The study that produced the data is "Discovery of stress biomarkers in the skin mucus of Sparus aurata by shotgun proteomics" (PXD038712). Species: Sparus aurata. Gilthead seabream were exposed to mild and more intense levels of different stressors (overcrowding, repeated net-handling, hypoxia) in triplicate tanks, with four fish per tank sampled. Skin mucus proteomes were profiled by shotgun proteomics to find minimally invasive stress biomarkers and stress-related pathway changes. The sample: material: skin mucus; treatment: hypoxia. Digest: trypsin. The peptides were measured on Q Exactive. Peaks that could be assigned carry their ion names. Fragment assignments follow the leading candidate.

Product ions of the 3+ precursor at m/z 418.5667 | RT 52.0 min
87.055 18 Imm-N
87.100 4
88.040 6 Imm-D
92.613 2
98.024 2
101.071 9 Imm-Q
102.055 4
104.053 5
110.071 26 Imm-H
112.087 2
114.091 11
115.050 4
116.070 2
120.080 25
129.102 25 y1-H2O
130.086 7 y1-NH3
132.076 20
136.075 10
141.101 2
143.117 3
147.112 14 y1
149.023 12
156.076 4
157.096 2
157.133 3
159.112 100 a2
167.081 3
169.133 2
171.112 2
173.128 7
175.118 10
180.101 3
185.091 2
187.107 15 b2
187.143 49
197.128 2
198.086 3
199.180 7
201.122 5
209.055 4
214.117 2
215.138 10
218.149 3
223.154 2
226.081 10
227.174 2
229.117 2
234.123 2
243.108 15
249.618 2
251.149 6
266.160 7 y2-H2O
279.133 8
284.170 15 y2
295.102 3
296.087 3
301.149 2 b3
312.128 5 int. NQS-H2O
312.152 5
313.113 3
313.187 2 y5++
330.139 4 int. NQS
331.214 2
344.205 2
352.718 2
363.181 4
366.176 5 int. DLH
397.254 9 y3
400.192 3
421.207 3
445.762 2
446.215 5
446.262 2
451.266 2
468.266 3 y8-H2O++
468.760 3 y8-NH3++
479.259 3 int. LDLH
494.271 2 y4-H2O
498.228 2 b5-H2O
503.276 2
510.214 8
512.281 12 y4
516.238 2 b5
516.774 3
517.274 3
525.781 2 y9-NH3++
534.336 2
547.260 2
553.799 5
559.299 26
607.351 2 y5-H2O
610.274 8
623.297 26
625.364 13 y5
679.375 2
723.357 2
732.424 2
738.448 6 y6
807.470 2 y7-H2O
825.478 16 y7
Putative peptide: SVNQSLLDLHK, confident
Modified residues: none; Molecular formula: C54H92N16O18; Precursor mass error: +0.6 ppm; Protein: Ferritin (fth1a, A0A671TR55); Protein's organism: Sparus aurata; Observed mass: 1252.678 Da; Order not shown by the fragments: S1-V2